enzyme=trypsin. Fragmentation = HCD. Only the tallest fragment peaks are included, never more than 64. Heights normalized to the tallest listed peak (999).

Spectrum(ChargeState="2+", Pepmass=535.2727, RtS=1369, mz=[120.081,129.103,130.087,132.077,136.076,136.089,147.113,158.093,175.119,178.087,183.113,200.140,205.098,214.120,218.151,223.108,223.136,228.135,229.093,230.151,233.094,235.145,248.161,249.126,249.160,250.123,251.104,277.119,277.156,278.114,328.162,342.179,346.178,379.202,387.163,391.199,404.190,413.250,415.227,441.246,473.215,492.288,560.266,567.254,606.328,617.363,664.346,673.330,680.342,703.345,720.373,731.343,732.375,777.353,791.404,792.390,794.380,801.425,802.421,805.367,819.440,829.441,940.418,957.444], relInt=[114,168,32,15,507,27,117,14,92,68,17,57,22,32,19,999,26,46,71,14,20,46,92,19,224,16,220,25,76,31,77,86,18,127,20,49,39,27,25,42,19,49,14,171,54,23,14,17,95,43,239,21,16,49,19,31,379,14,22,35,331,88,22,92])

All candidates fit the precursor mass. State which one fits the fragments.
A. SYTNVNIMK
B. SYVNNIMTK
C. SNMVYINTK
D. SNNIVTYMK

B, that is, SYVNNIMTK.

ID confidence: 0.99
Marked peaks: 129.103 (y1-H2O), 130.087 (y1-NH3), 136.076 (Imm-Y), 147.113 (y1), 200.140 (int NI-CO), 214.120 (int VN), 223.108 (a2), 228.135 (int NI), 229.093 (int NN), 230.151 (y2-H2O), 233.094 (b2-H2O), 248.161 (y2), 251.104 (b2), 328.162 (int VNN), 342.179 (int NNI), 346.178 (int IMT), 379.202 (y3), 441.246 (int VNNI), 492.288 (y4), 606.328 (y5), 673.330 (b6-H2O), 703.345 (y6-NH3), 720.373 (y6), 801.425 (y7-H2O), 802.421 (y7-NH3), 819.440 (y7)